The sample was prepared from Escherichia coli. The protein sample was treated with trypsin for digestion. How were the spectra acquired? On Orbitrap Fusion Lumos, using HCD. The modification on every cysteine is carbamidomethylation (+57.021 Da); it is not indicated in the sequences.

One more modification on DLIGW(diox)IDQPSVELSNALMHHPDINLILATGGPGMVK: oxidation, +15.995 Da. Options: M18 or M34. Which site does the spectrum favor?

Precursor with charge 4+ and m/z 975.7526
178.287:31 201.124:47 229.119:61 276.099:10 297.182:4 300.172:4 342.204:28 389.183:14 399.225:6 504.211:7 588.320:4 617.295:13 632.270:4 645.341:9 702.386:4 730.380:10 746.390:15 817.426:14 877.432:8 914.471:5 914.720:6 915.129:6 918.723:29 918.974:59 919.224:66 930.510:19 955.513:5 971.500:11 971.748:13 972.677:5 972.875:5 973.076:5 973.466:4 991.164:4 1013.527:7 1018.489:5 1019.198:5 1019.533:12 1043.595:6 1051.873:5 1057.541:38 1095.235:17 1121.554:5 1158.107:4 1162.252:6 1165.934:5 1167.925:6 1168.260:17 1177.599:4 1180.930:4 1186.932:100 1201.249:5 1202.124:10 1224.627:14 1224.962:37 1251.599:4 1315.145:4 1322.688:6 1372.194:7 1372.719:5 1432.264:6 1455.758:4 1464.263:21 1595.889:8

y8 at 746.390, y9 at 817.426 and y10 at 930.510: consistent with M18, not with M34. The site turns out to be M18: DLIGW(diox)IDQPSVELSNALM(ox)HHPDINLILATGGPGMVK.

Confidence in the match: fairly confident
What each peak is:
201.124 a2
229.119 b2
276.099 int GW(diox)
342.204 b3
389.183 int IGW(diox)
399.225 b4
504.211 int GW(diox)ID
588.320 y6
617.295 b5
645.341 y7
702.386 a6
730.380 b6
746.390 y8
817.426 y9
877.432 b23+++
918.723 y34++++
918.974 y34++++ 13C
919.224 y34++++ 13C2
930.510 y10
971.500 parent-NH3++++
971.748 parent-NH3++++ 13C
973.466 b8
1019.198 y29+++
1019.533 y29+++ 13C
1043.595 y11
1057.541 y30+++
1095.235 y31+++
1158.107 y22++
1167.925 y32+++
1168.260 y32+++ 13C
1186.932 y33+++
1224.627 y34+++
1224.962 y34+++ 13C
1322.688 y25++
1432.264 y28-CH4SO++
1455.758 y28-NH3++
1464.263 y28++
1595.889 y16